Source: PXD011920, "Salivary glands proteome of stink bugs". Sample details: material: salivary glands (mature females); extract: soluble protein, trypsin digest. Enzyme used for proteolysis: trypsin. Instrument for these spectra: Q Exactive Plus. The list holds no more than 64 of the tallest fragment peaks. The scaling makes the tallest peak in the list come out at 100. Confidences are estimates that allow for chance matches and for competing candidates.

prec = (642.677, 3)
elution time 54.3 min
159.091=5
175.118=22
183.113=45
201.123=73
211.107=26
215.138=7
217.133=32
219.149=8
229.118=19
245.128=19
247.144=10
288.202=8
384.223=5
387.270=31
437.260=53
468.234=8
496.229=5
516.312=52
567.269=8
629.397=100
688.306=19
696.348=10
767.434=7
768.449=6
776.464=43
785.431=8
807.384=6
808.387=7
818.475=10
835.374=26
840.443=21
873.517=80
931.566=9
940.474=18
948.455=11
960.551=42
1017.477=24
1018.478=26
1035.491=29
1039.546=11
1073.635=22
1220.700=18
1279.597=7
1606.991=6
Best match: EVEPNHFLSPFLEVIR - very high
Chemical formula: C90H136N22O25 | Monoisotopic mass: 1925.0047 Da | Matched intensity: 77% | Bond coverage: 11 of 15 | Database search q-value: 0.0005 | Stretches of unproven order: E1-V2, E3-H6
Labelled peaks: y1 175.118, y2 288.202, y3 387.270, y4 516.312, y5 629.397, y6 776.464, y7 873.517, y7^2 437.260, y8 960.551, y9 1073.635, y10 1220.700, b2 229.118, y14-H2O^2 840.443, b2-H2O 211.107, b6-H2O 688.306, b7-H2O 835.374, b8-H2O 948.455, b9-H2O 1035.491, b10-NH3^2 567.269, b11-H2O 1279.597, a2 201.123, internal-PF-CO 217.133, internal-PF 245.128, internal-PNHF 496.229, internal-PNHFLS 696.348